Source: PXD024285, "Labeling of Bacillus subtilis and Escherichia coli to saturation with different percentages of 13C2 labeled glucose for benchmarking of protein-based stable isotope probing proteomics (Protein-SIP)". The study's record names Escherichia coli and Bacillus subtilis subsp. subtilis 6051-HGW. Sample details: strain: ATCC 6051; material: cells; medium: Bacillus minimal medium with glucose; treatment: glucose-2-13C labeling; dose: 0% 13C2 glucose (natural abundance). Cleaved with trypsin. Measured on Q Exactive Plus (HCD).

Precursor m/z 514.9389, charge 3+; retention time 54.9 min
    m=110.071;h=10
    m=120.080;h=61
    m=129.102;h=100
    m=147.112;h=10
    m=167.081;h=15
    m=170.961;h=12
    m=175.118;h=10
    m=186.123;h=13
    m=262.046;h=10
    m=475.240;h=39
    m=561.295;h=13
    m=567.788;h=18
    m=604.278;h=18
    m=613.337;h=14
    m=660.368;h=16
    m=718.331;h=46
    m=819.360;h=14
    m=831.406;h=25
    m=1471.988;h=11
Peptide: GKIQDAVLNEYHR
How sure: near certain, 99%
PTMs: none; Calculated mass: 1541.7950 Da; Intensity explained: 38%; Backbone bonds with an ion: 7 of 12; Protein: Putative septation protein SpoVG (spoVG, P28015); Protein positions: 70-82
Annotated peaks:
    m=110.071;h=10 "imm(H)"
    m=120.080;h=61 "?"
    m=129.102;h=100 "?"
    m=147.112;h=10 "?"
    m=167.081;h=15 "?"
    m=170.961;h=12 "?"
    m=175.118;h=10 "y1"
    m=186.123;h=13 "b2"
    m=262.046;h=10 "?"
    m=475.240;h=39 "y3"
    m=561.295;h=13 "?"
    m=567.788;h=18 "?"
    m=604.278;h=18 "y4"
    m=613.337;h=14 "b6"
    m=660.368;h=16 "?"
    m=718.331;h=46 "y5"
    m=819.360;h=14 "?"
    m=831.406;h=25 "y6"
    m=1471.988;h=11 "?"